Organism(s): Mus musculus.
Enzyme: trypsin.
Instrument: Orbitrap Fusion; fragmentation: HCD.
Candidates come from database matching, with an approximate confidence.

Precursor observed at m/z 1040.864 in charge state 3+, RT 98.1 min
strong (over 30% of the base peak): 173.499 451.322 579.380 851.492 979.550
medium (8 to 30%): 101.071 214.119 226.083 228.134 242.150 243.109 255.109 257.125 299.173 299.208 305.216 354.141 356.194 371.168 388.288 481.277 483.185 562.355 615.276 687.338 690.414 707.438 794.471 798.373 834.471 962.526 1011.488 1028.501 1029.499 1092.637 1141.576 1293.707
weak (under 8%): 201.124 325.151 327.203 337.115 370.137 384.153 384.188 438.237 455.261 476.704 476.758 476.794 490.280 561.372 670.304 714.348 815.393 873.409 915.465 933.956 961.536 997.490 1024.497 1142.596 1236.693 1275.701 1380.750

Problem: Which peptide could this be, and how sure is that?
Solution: VGGLQGSDSLNIQQNQTSGGSLQGSQQK[+304.2071] (high)

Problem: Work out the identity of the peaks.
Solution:
* 101.071 = imm Q
* 201.124 = int. SL
* 214.119 = b3
* 228.134 = int. LN
* 242.150 = int. LQ
* 243.109 = int. QN
* 257.125 = int. QQ
* 299.173 = int. GLQ
* 299.208 = a4
* 305.216 = cleaved tag
* 327.203 = b4
* 356.194 = int. NIQ
* 371.168 = int. QQN
* 438.237 = b5-NH3
* 451.322 = y1
* 455.261 = b5
* 481.277 = y6-H2O++
* 490.280 = y6++
* 561.372 = y2-H2O
* 562.355 = y2-NH3
* 579.380 = y2
* 690.414 = y3-NH3
* 707.438 = y3
* 714.348 = b8
* 794.471 = y4
* 834.471 = y5-NH3
* 851.492 = y5
* 961.536 = y6-H2O
* 962.526 = y6-NH3
* 979.550 = y6
* 1028.501 = b11
* 1029.499 = b11 iso1
* 1092.637 = y7
* 1141.576 = b12
* 1236.693 = y9
* 1275.701 = y10-H2O
* 1293.707 = y10
* 1380.750 = y11

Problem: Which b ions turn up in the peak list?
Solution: b3, b4, b5, b8, b11 and b12.

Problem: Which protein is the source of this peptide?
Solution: Transcription factor Sp1 (Sp1, O89090), residues 361 to 388.

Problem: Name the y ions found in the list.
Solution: y1, y2, y3, y4, y5, y6, y7, y9, y10 and y11.

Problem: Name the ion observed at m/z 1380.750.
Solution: The m/z 1380.750 peak is y11, meaning the last 11 residues (SGGSLQGSQQK), charge 1+.